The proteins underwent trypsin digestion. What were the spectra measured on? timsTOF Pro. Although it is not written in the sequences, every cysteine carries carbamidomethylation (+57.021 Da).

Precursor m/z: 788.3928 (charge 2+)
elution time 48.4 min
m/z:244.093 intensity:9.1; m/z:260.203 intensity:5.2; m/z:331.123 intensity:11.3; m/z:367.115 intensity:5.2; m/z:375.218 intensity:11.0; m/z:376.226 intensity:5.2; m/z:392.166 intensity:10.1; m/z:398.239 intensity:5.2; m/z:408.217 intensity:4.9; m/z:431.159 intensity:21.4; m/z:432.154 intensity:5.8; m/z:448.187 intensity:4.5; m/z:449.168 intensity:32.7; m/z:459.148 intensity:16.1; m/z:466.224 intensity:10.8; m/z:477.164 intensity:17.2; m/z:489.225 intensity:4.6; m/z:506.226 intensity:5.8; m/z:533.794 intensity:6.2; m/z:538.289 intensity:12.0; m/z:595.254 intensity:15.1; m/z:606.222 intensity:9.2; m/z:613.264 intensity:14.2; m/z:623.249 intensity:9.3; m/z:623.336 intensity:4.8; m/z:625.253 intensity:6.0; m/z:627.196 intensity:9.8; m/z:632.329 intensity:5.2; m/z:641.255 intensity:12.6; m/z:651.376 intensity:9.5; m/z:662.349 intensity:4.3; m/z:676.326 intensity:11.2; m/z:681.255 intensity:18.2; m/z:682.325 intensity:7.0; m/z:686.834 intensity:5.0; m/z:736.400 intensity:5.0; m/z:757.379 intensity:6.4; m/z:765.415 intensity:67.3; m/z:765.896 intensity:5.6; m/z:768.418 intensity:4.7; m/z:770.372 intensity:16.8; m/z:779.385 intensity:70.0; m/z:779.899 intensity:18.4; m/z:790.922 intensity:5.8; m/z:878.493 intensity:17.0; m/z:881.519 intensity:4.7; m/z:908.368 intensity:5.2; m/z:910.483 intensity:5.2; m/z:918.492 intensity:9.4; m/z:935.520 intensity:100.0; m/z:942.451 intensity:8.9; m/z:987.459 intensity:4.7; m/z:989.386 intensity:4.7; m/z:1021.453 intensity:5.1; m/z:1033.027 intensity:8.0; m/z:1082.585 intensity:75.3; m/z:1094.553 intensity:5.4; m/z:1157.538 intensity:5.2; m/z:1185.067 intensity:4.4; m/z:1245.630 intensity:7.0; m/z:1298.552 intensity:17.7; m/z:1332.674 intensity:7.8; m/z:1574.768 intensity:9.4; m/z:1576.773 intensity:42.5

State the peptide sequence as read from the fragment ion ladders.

The 2+ precursor ion, m/z 788.3928, has neutral mass 1574.771 Da.

y series read C-terminus first; origin at water plus a proton (19.018):
y 375.218: +356.200 = a stretch that the mass alone does not identify
y 538.289: +163.071 = Y
y 651.376: +113.087 = L/I
y 765.415: +114.039 = N
y 878.493: +113.078 = L/I
y 935.520: +57.027 = G
y 1082.585: +147.065 = F
y 1245.630: +163.045 = Y
y 1332.674: +87.044 = S
Gap between the last y ion and the whole peptide (MH+): 243.10 = a mass that would fit D + K, or D + Q, or E + N, or G + W

Start at 1.007 (a proton) and follow the b series from the N-terminus:
b2 244.093: +243.086 = a mass that would fit D + Q, or E + N, or G + W
b3 331.123: +87.030 = S
b5 641.255: +310.132 = a mass that would fit F + Y

Combined: <243.086>SYFGLNLY<356.200>. These steps give only the mass of each gap. Leu and Ile weigh the same, so both are written L.

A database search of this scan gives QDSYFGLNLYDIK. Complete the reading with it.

243.086: QD, 243.086 by calculation
356.200: DIK, 356.206 by calculation
Its calculated mass is 1574.762 Da, and the precursor gives 1574.771.

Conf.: very strong
Annotation:
b2: 244.093
b3: 331.123
y3: 375.218
int(GLNL): 398.239
b4-NH3: 477.164
int(NLYD): 506.226
y4: 538.289
a5: 613.264
b5-H2O: 623.249
y10^2: 623.336
b5: 641.255
y5: 651.376
b6-NH3: 681.255
y6: 765.415
precursor-H2O^2: 779.385
y7: 878.493
b8-NH3: 908.368
y8-NH3: 918.492
y8: 935.520
b9-NH3: 1021.453
y9: 1082.585
y10: 1245.630
b11-H2O: 1298.552
y11: 1332.674